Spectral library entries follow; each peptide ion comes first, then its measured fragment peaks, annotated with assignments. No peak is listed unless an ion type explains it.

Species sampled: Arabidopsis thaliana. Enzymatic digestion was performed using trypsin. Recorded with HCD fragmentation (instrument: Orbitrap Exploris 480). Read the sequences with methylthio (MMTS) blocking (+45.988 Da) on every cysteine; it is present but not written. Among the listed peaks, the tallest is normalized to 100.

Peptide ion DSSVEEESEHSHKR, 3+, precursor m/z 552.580
159.113;38 internal SV-CO
175.072;70 a_2+
175.120;20 y_1+
185.057;25 b_2-H2O+
187.107;15 internal SV
203.066;25 b_2+
272.089;43 b_3-H2O+
505.246;24 y_8++
527.309;25 y_4+
569.768;24 y_9++
625.285;45 y_10-H2O++
634.288;100 y_10++
664.364;24 y_5+
683.824;29 y_11++
684.326;42 y_11++ isotope
727.339;46 y_12++
1009.480;27 y_8+
Posterior probability: 99%

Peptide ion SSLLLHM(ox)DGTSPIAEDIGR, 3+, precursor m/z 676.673
147.077;10 a_2+
175.072;7 b_2+
175.119;7 y_1+
183.150;33 internal PI-CO
211.145;15 internal PI
232.141;9 y_2+
270.146;11 b_3-H2O+
288.156;8 b_3+
345.226;32 y_3+
401.242;6 b_4+
435.738;33 y_8++
460.253;19 y_4+
527.258;13 b_10-H2O++
589.296;32 y_5+
660.333;100 y_6+
773.418;29 y_7+
870.469;68 y_8+
957.506;15 y_9+
970.475;10 b_9+
1053.509;13 b_10-H2O+
1071.518;7 b_10+
1140.538;19 b_11-H2O+
1158.553;11 b_11+
Posterior probability: 99%

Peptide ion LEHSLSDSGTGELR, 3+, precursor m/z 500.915
131.082;12 internal GT-CO
159.077;10 internal GT
175.120;30 y_1+
203.067;11 internal SD
215.140;11 a_2+
225.099;20 internal HS
243.135;11 b_2+
267.110;11 internal EH
288.162;11 y_5++
288.204;39 y_2+
307.667;42 y_6-H2O++
351.184;21 y_7-H2O++
380.194;21 b_3+
417.248;21 y_3+
467.226;30 b_4+
474.270;100 y_4+
562.302;15 b_5-H2O+
575.316;45 y_5+
580.310;11 b_5+
614.330;37 y_6-H2O+
632.339;60 y_6+
667.343;10 b_6+
701.361;19 y_7-H2O+
719.370;19 y_7+
764.353;10 b_7-H2O+
782.374;21 b_7+
903.421;13 y_9-H2O+
926.424;11 b_9+
Posterior probability: 99%

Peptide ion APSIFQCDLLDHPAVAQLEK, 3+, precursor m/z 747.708
120.081;53 imm F
129.102;22 y_1-H2O+
141.103;62 a_2+
147.113;41 y_1+
157.097;29 internal PS-CO
169.098;69 b_2+
185.093;47 internal PS
200.103;21 internal AQ
238.120;32 b_3-H2O+
256.130;85 b_3+
276.136;33 internal FQ
276.155;44 y_2+
351.202;24 b_4-H2O+
389.242;35 y_3+
588.338;32 y_5+
799.394;29 y_14++
855.496;100 y_8+
936.959;75 y_16++
992.556;45 y_9+
1037.025;31 y_18++
Posterior probability: 99%